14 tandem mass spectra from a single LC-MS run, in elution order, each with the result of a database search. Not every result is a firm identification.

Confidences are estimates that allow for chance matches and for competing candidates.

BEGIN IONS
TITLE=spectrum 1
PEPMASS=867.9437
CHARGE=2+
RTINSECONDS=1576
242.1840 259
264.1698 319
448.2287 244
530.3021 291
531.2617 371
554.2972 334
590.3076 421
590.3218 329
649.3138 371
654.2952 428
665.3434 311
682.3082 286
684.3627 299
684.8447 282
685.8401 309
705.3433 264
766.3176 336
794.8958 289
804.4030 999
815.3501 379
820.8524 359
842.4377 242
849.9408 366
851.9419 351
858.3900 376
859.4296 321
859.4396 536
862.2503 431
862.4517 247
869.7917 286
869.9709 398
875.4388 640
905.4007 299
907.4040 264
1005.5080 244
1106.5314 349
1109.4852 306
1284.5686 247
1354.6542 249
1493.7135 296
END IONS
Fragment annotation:
m/z 448.2287: y4+
m/z 590.3076: y6+
m/z 705.3433: y7+
m/z 804.4030: y8+
m/z 875.4388: y9+
m/z 1493.7135: y15+
m/z 242.1840: b2+
m/z 794.8958: b16++
m/z 685.8401: b14-H2O++
m/z 859.4296: p-NH3++
Candidate: LKGETTTEAVDAATAEK (leaning, 80%)
Observed mass: 1733.873 Da

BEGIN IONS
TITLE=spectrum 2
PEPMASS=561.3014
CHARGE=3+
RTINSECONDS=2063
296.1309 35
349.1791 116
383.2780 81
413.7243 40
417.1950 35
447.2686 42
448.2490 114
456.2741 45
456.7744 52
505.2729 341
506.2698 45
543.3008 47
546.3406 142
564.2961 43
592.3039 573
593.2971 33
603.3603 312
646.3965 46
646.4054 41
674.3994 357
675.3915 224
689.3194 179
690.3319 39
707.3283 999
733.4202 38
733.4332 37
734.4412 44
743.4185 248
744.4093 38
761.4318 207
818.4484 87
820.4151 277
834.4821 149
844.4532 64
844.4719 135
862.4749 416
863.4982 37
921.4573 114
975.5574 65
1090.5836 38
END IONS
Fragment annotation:
m/z 820.4151: y8+
m/z 447.2686: b4+
m/z 603.3603: b5+
m/z 674.3994: b6+
m/z 761.4318: b7+
m/z 862.4749: b8+
m/z 505.2729: b9++
m/z 743.4185: b7-H2O+
m/z 744.4093: b7-NH3+
m/z 844.4719: b8-H2O+
m/z 646.4054: a6+
m/z 733.4332: a7+
m/z 834.4821: a8+
m/z 546.3406: int LIYR
Candidate: GLIYRASTFASGVPSR (tentative, 40%)
Observed mass: 1680.882 Da

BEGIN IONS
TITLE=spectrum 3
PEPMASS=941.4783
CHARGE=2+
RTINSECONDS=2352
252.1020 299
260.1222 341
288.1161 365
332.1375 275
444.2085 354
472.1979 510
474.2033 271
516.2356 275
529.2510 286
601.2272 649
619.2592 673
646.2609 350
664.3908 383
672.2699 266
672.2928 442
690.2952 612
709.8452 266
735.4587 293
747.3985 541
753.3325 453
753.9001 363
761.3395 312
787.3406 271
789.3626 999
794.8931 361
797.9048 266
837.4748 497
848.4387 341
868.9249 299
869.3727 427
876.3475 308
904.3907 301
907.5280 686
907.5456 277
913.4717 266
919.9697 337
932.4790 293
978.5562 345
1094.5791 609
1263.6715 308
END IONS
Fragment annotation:
m/z 664.3908: y5+
m/z 907.5280: y8+
m/z 978.5562: y9+
m/z 1263.6715: y12+
m/z 747.3985: y14++
m/z 797.9048: y15++
m/z 848.4387: y16++
m/z 288.1161: b3+
m/z 619.2592: b6+
m/z 690.2952: b7+
m/z 789.3626: b8+
m/z 904.3907: b9+
m/z 794.8931: b16++
m/z 472.1979: b5-H2O+
m/z 672.2928: b7-H2O+
m/z 260.1222: a3+
m/z 932.4790: p-H2O++
Candidate: GETTTEAVDAATAEK(+14.02)VFK (tentative, 55%) or GETTTEAVDAATAE(+14.02)KVFK (doubtful, 30%)
Observed mass: 1880.942 Da

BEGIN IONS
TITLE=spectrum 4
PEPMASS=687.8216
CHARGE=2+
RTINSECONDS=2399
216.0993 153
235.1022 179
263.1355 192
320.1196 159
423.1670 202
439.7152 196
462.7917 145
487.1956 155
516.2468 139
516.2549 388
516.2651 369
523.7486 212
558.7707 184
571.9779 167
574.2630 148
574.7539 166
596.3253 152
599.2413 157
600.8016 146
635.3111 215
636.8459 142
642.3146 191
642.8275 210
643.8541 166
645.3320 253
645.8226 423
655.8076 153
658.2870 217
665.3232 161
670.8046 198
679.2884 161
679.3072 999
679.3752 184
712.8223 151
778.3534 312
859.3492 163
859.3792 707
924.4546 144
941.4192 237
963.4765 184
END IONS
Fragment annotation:
m/z 859.3792: y6+
m/z 516.2549: b4+
m/z 778.3534: b6+
m/z 941.4192: b7+
m/z 679.3072: p-NH3++
m/z 423.1670: int YVC(+57.02)
Candidate: RMIDFDYVC(+57.02)R (tentative, 40%)
Observed mass: 1373.629 Da

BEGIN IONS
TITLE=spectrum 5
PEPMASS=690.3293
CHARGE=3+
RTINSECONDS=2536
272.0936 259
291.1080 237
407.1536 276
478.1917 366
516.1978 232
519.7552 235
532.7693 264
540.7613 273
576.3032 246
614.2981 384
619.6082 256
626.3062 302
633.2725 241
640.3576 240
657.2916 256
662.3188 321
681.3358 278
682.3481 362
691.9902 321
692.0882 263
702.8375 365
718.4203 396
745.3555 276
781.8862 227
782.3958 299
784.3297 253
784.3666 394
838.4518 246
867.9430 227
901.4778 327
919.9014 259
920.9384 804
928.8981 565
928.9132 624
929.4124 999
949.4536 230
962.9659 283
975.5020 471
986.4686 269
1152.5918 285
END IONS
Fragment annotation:
m/z 640.3576: y5+
m/z 975.5020: y8+
m/z 702.8375: y12++
m/z 784.3666: y13++
m/z 928.9132: y15++
m/z 919.9014: y15-H2O++
m/z 929.4124: y15++ M+1
Candidate: VLSW(+15.99)YDNEASFTHQSIR (tentative, 40%)
Observed mass: 2067.966 Da

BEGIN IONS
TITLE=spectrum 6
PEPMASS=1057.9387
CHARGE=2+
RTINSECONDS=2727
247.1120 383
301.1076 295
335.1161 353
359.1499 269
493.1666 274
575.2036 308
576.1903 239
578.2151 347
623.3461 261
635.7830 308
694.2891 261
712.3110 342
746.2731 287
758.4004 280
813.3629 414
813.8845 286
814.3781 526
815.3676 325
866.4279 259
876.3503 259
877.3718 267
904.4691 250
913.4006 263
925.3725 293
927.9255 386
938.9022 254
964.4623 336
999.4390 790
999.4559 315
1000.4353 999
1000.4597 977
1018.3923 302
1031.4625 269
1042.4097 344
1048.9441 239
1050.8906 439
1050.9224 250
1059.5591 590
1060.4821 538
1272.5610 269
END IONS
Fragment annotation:
m/z 712.3110: y6+
m/z 813.3629: y7+
m/z 999.4390: y8+
m/z 635.7830: y11++
m/z 746.2731: b7+
m/z 575.2036: b5-NH3+
m/z 1048.9441: p-H2O++
Candidate: QYANDN(-17.03)GVDGVWTYDDATK (doubtful, 15%) or QYAN(-17.03)DNGVDGVWTYDDATK (doubtful, 10%) or Q(-17.03)YANDNGVDGVWTYDDATK (doubtful, 5%)
Observed mass: 2113.863 Da

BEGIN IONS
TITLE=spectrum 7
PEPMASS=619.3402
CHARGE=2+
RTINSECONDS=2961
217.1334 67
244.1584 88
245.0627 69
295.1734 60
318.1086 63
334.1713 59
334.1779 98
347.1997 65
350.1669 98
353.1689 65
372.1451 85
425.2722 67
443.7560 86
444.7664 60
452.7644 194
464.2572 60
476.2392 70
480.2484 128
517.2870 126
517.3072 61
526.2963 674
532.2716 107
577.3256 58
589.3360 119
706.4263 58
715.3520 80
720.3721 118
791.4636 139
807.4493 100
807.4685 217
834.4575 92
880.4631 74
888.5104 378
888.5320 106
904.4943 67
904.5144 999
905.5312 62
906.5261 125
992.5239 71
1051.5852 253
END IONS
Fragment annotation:
m/z 480.2484: y4+
m/z 706.4263: y6+
m/z 807.4685: y7+
m/z 904.5144: y8+
m/z 452.7644: y8++
m/z 1051.5852: y9+
m/z 526.2963: y9++
m/z 334.1779: b3+
m/z 532.2716: b5+
m/z 443.7560: y8-H2O++
m/z 517.2870: y9-H2O++
Candidate: SVFPTLIGYP(+15.99)K (leaning, 70%)
Observed mass: 1236.666 Da

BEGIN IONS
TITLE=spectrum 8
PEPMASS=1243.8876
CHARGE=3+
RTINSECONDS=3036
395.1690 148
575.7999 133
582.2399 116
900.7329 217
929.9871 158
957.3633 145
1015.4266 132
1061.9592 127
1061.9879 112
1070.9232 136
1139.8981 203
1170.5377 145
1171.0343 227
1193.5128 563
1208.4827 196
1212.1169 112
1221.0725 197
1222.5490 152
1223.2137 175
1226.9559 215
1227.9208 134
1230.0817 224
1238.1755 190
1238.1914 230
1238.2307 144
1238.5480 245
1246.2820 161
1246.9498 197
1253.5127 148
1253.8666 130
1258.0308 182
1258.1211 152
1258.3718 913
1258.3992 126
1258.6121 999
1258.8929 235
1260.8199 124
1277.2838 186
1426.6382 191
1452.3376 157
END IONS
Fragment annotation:
m/z 1061.9592: b20-H2O++
m/z 1222.5490: p-CH4SO+++
m/z 1238.1914: p-NH3+++
Candidate: M(+15.99)YFLTAHHC(+57.02)GM(+15.99)GTASTAASIVVYWNYQNSTC(+57.02)R (doubtful, 15%) or M(+15.99)YFLTAHHC(+57.02)GMGTASTAASIVVYW(+15.99)NYQNSTC(+57.02)R (doubtful, 5%) or MYFLTAHHC(+57.02)GM(+15.99)GTASTAASIVVYW(+15.99)NYQNSTC(+57.02)R (doubtful, 5%)
Observed mass: 3728.641 Da

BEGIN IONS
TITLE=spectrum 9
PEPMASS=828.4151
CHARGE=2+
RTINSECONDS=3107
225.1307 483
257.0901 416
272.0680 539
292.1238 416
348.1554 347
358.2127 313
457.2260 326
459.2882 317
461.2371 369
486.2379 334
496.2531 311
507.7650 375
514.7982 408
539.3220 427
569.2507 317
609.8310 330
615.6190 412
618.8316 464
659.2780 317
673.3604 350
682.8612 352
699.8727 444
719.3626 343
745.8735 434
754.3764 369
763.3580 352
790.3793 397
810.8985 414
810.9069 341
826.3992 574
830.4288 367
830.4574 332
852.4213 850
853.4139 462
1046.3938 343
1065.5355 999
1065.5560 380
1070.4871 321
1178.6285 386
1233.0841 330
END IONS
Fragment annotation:
m/z 496.2531: y4+
m/z 852.4213: y7+
m/z 1065.5355: y9+
m/z 1178.6285: y10+
m/z 754.3764: y13++
m/z 348.1554: b3+
Candidate: FAEEINVQDLSSFR as its M+1 isotope (fairly confident, 85%)
Chemical formula: C73H111N19O25 | Calculated mass: 1653.7999 Da | Observed mass: 1654.816 Da (M+1 peak)

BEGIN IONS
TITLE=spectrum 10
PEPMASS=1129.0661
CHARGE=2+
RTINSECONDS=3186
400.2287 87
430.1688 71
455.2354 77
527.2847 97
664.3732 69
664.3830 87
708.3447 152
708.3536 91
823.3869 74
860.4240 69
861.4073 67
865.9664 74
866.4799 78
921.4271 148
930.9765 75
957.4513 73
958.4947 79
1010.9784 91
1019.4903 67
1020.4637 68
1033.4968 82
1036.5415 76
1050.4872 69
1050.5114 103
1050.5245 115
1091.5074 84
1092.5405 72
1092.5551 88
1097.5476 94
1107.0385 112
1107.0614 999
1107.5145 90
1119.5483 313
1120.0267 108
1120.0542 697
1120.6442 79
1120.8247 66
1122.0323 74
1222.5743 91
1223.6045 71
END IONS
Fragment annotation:
m/z 708.3447: b6+
m/z 1119.5483: p-H2O++
m/z 1120.0542: p-NH3++
Candidate: EFGRFANVNTIAC(+57.02)GPFAEKK as its M+1 isotope (doubtful, 35%) or EFGRFAN(+0.98)VNTIAC(+57.02)GPFAEKK (doubtful, 5%)
Observed mass: 2256.118 Da (M+1 peak)

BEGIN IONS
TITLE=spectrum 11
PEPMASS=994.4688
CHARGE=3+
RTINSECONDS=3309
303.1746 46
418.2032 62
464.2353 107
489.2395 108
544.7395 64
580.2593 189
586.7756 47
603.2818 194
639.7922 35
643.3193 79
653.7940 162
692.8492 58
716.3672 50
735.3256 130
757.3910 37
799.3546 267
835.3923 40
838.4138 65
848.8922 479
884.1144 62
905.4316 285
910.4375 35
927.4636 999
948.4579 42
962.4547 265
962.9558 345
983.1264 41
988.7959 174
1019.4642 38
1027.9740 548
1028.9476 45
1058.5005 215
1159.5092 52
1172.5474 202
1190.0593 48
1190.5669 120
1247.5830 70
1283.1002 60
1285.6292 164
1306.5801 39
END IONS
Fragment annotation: -
Candidate: unidentified
Observed mass: 2980.385 Da

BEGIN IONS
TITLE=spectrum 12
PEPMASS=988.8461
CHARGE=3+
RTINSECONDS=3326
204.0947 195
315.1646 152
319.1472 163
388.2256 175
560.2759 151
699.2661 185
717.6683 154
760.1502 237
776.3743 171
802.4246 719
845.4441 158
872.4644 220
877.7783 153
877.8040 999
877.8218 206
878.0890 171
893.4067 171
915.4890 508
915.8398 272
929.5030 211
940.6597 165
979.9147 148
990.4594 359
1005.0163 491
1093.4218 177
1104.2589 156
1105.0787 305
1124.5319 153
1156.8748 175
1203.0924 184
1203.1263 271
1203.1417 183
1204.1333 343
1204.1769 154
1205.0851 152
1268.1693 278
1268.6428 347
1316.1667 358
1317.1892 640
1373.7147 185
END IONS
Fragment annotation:
m/z 1005.0163: y18++
m/z 1105.0787: y20++
m/z 1203.1263: y22++
m/z 1316.1667: y24++
m/z 915.4890: y25+++
m/z 560.2759: b5+
Candidate: GYLPEPVTVTW(+15.99)NSGTLTNGVRTFPSVR (doubtful, 25%) or GYLPEPVTVTWNSGTLTNGVRTFP(+15.99)SVR (doubtful, 10%)
Observed mass: 2963.516 Da

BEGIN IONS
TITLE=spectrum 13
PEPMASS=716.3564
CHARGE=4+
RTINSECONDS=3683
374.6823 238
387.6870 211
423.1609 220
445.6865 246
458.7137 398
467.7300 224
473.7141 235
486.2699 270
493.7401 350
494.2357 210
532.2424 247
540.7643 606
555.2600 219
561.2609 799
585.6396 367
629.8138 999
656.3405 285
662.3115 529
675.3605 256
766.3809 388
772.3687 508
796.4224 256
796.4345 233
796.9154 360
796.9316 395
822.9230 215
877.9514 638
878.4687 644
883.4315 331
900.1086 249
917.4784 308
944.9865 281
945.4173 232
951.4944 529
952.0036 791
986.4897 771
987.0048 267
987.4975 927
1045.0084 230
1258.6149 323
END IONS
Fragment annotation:
m/z 561.2609: y4+
m/z 662.3115: y5+
m/z 986.4897: y8+
m/z 493.7401: y8++
m/z 675.3605: y11++
m/z 796.4224: y13++
m/z 877.9514: y14++
m/z 585.6396: y14+++
m/z 951.4944: y15++
m/z 987.0048: y16++
m/z 987.4975: b16++
m/z 952.0036: y15++ M+1
Candidate: FN(+0.98)KEQQNAFYEILHLPNLTEEQR (doubtful, 30%) or FNKEQQNAFYEILHLPNLTEEQR as its M+1 isotope (doubtful, 20%) or FNKEQ(+0.98)QNAFYEILHLPNLTEEQR (doubtful, 15%) or FNKEQQN(+0.98)AFYEILHLPNLTEEQR (doubtful, 15%)
Observed mass: 2861.396 Da

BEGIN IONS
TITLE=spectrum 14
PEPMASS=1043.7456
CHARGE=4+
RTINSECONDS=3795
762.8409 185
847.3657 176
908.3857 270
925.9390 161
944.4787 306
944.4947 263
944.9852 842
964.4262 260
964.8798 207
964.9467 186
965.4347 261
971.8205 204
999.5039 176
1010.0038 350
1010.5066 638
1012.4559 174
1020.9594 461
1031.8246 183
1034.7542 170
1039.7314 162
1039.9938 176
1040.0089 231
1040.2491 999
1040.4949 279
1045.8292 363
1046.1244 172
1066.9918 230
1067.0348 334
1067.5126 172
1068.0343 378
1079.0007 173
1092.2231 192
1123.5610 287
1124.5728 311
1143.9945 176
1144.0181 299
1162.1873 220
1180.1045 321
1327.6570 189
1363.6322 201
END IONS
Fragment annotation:
m/z 944.4787: y16++
m/z 1010.0038: y17++
m/z 1123.5610: y19++
m/z 1180.1045: y20++
m/z 1010.5066: y17++ M+1
Candidate: ADNNFNKEQQNAFYEILNMPNLNEEQRN(+0.98)GFIQSLK (doubtful, 35%) or ADNNFNKEQQNAFYEILNMPN(+0.98)LNEEQRNGFIQSLK (doubtful, 5%) or ADNNFNKEQQNAFYEILNMPNLN(+0.98)EEQRNGFIQSLK (doubtful, 5%)
Observed mass: 4170.953 Da

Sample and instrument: The sample was obtained from Candidatus Lokiarchaeum ossiferum. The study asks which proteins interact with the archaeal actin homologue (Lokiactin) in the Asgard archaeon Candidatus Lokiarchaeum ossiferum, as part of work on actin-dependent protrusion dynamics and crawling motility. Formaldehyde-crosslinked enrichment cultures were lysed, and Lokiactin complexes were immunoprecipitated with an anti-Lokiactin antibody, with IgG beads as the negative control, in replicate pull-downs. Experimental condition: material: formaldehyde-crosslinked cell lysate; treatment: anti-Lokiactin antibody pull-down; extract: immunoprecipitation, on-bead digest. Digestion: trypsin. The instrument used was timsTOF HT.